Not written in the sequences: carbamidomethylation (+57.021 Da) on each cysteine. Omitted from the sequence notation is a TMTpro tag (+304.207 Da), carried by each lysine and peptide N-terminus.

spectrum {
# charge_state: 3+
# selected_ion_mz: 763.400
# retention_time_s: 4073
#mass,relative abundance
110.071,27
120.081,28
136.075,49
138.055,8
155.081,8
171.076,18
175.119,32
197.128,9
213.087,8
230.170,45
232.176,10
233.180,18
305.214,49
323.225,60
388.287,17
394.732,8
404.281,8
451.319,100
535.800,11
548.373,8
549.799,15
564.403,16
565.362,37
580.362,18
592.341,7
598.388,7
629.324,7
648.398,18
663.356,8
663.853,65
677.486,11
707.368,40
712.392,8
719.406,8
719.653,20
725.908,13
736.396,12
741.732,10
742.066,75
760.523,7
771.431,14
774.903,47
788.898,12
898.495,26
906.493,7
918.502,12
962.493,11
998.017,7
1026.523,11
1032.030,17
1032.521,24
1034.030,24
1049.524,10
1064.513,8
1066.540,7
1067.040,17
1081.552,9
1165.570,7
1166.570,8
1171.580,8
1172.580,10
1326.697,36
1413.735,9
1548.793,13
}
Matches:
- TRPEFYLN[Deamidated]SYM[Oxidation]NK (0.98)
Formula: C91[13C]14H160N20[15N]4O30S | Calculated monoisotopic mass: 2287.1804 Da | Source protein: Collagen alpha-3(VI) chain (COL6A3, P12111) | Residues: 1076-1088 | Protein's organism: Homo sapiens | Neutral mass: 2287.178 Da
Ions assigned:
ion	m/z
y1	451.32
y2	565.36
y3	712.39
y5	962.49
b4^2	394.73
b6^2	549.80
b8	1326.70
b8^2	663.85
b9	1413.74
b9^2	707.37
b10^2	788.90
y3-CH4SO	648.40
y5-CH4SO	898.50
y7-H2O	1172.58
b4-NH3	771.43
b5-NH3	918.50
b6-NH3	1081.55
parent-CH4SO^3	742.07
immonium F	120.08
immonium Y	136.08
tag ion	305.21

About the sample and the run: Taxon: Homo sapiens. Protein cleavage by trypsin. Acquisition details: instrument Orbitrap Exploris 480, fragmentation HCD.